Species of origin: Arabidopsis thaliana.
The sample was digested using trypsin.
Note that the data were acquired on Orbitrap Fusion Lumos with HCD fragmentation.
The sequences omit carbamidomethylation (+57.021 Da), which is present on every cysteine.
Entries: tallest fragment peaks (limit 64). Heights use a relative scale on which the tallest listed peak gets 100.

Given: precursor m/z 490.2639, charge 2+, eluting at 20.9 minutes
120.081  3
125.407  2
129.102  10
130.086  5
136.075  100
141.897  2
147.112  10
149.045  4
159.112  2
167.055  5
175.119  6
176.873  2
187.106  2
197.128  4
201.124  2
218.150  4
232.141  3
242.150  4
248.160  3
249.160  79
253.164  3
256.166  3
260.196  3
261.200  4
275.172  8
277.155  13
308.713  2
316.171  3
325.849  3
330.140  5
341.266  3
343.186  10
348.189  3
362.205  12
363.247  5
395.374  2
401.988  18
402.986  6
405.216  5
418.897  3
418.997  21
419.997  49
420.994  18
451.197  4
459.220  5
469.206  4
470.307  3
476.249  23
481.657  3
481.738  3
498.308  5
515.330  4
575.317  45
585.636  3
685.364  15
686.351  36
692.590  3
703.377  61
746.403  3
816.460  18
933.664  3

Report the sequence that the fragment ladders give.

The 2+ precursor ion, m/z 490.2639, has neutral mass 978.513 Da.

y series from the C-terminal end, starting value H2O + H+ (19.018):
y1 147.112: +128.094 = K
y2 218.150: +71.038 = A
y3 275.172: +57.022 = G
y4 362.205: +87.033 = S
y5 476.249: +114.044 = N
y6 575.317: +99.068 = V
y7 703.377: +128.060 = Q
y8 816.460: +113.083 = L/I
Gap between the last y ion and the whole peptide (MH+): 163.06 = Y

From the N-terminus, the b series, with one proton (1.007) as its origin:
b2 277.155: +276.148 = a gap, perhaps L/I + Y
b3 405.216: +128.061 = Q

We match the spectrum to YLQVNSGAK, calculated mass 978.513 Da. The mass differences alone cannot distinguish L from I.

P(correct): 99%
Fragment ions: 129.102 is y1-H2O | 130.086 is y1-NH3 | 136.075 is imm Y | 147.112 is y1 | 201.124 is y2-NH3 | 218.150 is y2 | 242.150 is int. LQ | 249.160 is a2 | 275.172 is y3 | 277.155 is b2 | 330.140 is int. NSGA | 343.186 is y7-H2O++ | 362.205 is y4 | 405.216 is b3 | 459.220 is y5-NH3 | 476.249 is y5 | 575.317 is y6 | 685.364 is y7-H2O | 686.351 is y7-NH3 | 703.377 is y7 | 816.460 is y8